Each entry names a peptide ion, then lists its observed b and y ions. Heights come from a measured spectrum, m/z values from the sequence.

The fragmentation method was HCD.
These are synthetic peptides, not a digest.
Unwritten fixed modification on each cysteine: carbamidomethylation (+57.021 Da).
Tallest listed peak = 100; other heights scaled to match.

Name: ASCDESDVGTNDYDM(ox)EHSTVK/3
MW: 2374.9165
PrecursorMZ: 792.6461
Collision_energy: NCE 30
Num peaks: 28
147.113 26 y1
159.076 26 b2
246.181 9 y2
319.107 9 b3
347.229 11 y3
424.203 4 y7 2+
434.134 18 b4
434.261 31 y4
563.248 11 y9 2+
571.320 19 y5
620.761 11 y10 2+
677.783 18 y11 2+
700.362 23 y6
728.306 26 y12 2+
756.817 100 y13 2+
806.351 42 y14 2+
847.398 14 y7
863.865 30 y15 2+
907.381 59 y16 2+
962.425 26 y8
971.902 25 y17 2+
1029.416 51 y18 2+
1109.431 14 y19 2+
1125.488 21 y9
1240.515 15 y10
1354.558 18 y11
1455.606 6 y12
1512.627 28 y13

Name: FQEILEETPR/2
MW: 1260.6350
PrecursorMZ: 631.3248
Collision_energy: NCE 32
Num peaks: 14
175.119 3 y1
272.172 10 y2
276.134 59 b2
372.698 1 y6 2+
373.219 13 y3
405.177 39 b3
502.262 18 y4
518.261 6 b4
557.791 1 y9 2+
631.305 39 y5
744.389 68 y6
857.473 45 y7
986.515 100 y8
1114.574 2 y9

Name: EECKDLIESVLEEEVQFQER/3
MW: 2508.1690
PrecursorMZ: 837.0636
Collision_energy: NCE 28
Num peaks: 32
175.119 21 y1
259.092 26 b2
304.162 31 y2
354.177 5 y5 2+
403.711 3 y6 2+
419.123 5 b3
432.220 41 y3
444.710 3 b7 2+
509.232 5 b8 2+
552.747 25 b9 2+
579.289 98 y4
602.282 16 b10 2+
653.817 5 y10 2+
658.824 11 b11 2+
662.245 6 b5
707.347 100 y5
723.345 10 b12 2+
775.329 14 b6
787.866 10 b13 2+
806.416 71 y6
852.388 13 b14 2+
888.413 22 b7
935.458 51 y7
1017.456 15 b8
1039.485 3 b17 2+
1064.501 56 y8
1104.488 17 b9
1193.543 53 y9
1203.556 28 b10
1306.627 30 y10
1316.640 10 b11
1445.683 5 b12

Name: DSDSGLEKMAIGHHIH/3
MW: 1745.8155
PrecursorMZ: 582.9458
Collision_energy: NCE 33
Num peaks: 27
156.077 100 y1
203.066 13 b2
269.161 12 y2
272.143 4 y4 2+
300.654 4 y5 2+
318.093 4 b3
392.714 2 y7 2+
405.125 2 b4
406.220 7 y3
458.235 2 y8 2+
462.147 1 b5
522.282 5 y9 2+
543.279 4 y4
586.803 2 y10 2+
600.300 11 y5
643.345 4 y11 2+
671.856 9 y12 2+
713.384 6 y6
715.372 11 y13 2+
739.838 3 b14 2+
772.886 10 y14 2+
784.421 5 y7
816.402 3 y15 2+
915.462 4 y8
963.409 2 b9
1034.446 2 b10
1043.557 1 y9

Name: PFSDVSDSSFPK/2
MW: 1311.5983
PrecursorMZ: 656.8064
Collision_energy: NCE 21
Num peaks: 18
147.113 3 y1
244.166 42 y2
245.128 91 b2
332.160 23 b3
391.234 7 y3
447.187 29 b4
546.256 34 b5
565.298 19 y5
608.280 10 y11 2+
633.288 7 b6
680.325 12 y6
748.315 11 b7
767.357 57 y7
866.425 19 y8
922.379 3 b9
981.452 16 y9
1068.484 100 y10
1215.553 20 y11

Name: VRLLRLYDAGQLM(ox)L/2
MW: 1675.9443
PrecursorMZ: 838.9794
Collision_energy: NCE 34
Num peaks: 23
132.102 2 y1
256.177 5 b2
279.137 9 y2
369.261 1 b3
392.221 3 y3
457.800 3 b7 2+
482.345 2 b4
515.314 100 b8 2+
550.832 2 b9 2+
579.343 11 b10 2+
638.446 3 b5
643.372 26 b11 2+
648.339 2 y6
699.914 17 b12 2+
773.432 5 b13 2+
789.445 2 y13 2+
914.593 2 b7
1029.620 9 b8
1100.657 1 b9
1157.679 3 b10
1285.738 2 b11
1398.822 1 b12
1421.782 2 y12

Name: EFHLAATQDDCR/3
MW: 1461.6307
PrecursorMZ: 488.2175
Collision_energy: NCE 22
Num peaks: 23
175.119 2 y1
225.592 1 y3 2+
283.105 6 y4 2+
299.653 2 b5 2+
335.150 24 y2
347.135 16 y5 2+
385.695 12 b7 2+
397.659 19 y6 2+
414.177 4 b3
433.177 2 y7 2+
449.725 7 b8 2+
450.177 21 y3
507.238 3 b9 2+
527.261 5 b4
565.203 100 y4
593.767 2 y10 2+
598.298 11 b5
669.336 37 b6
693.262 38 y5
770.383 15 b7
794.310 4 y6
865.347 1 y7
898.442 1 b8

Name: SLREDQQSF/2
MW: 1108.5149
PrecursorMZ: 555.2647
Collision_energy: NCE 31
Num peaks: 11
166.086 95 y1
201.123 10 b2
253.118 63 y2
357.224 14 b3
365.180 38 b6 2+
429.209 18 b7 2+
601.294 76 b5
729.353 100 b6
857.411 88 b7
909.406 14 y7
944.443 20 b8

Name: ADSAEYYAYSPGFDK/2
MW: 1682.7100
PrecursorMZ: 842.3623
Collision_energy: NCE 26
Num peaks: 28
147.113 3 y1
187.071 12 b2
262.140 11 y2
274.103 22 b3
345.140 13 b4
409.208 5 y3
466.230 6 y4
474.183 30 b5
524.243 1 y9 2+
563.282 100 y5
605.774 1 y10 2+
637.246 22 b6
650.314 69 y6
670.296 1 y11 2+
705.814 1 y12 2+
749.330 1 y13 2+
800.310 12 b7
813.378 48 y7
871.347 10 b8
884.415 67 y8
1034.410 4 b9
1047.478 73 y9
1121.442 3 b10
1210.542 51 y10
1339.584 21 y11
1410.621 4 y12
1422.585 1 b13
1497.653 2 y13

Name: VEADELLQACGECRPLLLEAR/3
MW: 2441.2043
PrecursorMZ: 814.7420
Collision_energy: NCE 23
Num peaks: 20
175.119 9 y1
229.118 98 b2
246.156 17 y2
300.155 20 b3
415.182 20 b4
544.225 14 b5
564.321 6 y9 2+
657.309 29 b6
737.369 33 y12 2+
770.393 20 b7
772.887 65 y13 2+
836.917 100 y14 2+
893.459 67 y15 2+
898.452 9 b8
950.001 20 y16 2+
969.489 10 b9
1014.522 12 y17 2+
1072.035 14 y18 2+
1099.035 7 b19 2+
1129.519 6 b10

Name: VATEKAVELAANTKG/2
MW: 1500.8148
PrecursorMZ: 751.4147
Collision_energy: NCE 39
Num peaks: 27
171.113 100 b2
204.134 81 y2
272.160 40 b3
305.182 36 y3
401.203 22 b4
414.727 4 b8 2+
419.225 31 y4
471.269 9 b9 2+
490.262 28 y5
529.298 20 b5
551.317 4 y11 2+
561.299 26 y6
600.335 50 b6
666.362 4 y13 2+
674.383 15 y7
699.404 17 b7
701.880 2 y14 2+
803.426 16 y8
828.446 22 b8
902.494 16 y9
941.530 13 b9
973.531 22 y10
1012.567 6 b10
1083.604 6 b11
1101.626 9 y11
1230.669 4 y12
1331.717 3 y13

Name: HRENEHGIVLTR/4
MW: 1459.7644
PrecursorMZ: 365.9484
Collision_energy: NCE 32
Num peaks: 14
175.119 22 y1
195.129 2 y3 2+
268.456 20 b6 3+
269.130 3 b4 2+
276.167 23 y2
287.463 5 b7 3+
333.651 4 b5 2+
389.251 51 y3
402.181 30 b6 2+
430.692 100 b7 2+
487.234 10 b8 2+
488.319 43 y4
537.253 4 b4
666.295 12 b5